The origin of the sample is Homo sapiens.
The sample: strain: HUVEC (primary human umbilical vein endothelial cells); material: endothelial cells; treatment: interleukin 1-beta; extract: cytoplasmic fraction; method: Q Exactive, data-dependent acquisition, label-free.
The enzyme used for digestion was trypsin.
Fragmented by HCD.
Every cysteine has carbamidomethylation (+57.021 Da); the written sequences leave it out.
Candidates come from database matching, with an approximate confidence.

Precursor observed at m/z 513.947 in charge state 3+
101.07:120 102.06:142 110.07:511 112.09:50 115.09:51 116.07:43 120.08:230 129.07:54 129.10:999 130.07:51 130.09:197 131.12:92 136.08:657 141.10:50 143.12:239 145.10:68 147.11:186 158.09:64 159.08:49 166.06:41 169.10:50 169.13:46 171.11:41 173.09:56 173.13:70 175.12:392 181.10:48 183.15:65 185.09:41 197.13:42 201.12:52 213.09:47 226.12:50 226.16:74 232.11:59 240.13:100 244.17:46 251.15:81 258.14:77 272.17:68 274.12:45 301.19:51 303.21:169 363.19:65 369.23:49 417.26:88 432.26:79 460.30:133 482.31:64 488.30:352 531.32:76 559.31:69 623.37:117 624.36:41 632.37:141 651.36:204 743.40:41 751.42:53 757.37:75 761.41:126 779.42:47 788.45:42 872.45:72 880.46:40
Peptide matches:
#1 RFIAYQETVEKR - 99%
PTMs: none
Elemental formula: C69H110N20O20
Protein: HEAT repeat-containing protein 3 (HEATR3, Q7Z4Q2)
Organism: Homo sapiens
Order taken from the database: R1-I3
Explained peaks:
175.12 → y1
303.21 → y2
432.26 → y3
531.32 → y4
632.37 → y5
761.41 → y6
417.26 → b3
488.30 → b4
651.36 → b5
779.42 → b6
158.09 → y1-NH3
743.40 → y6-H2O
872.45 → y7-NH3
460.30 → a4
623.37 → a5
101.07 → immonium Q
102.06 → immonium E
112.09 → immonium R-NH3
120.08 → immonium F
136.08 → immonium Y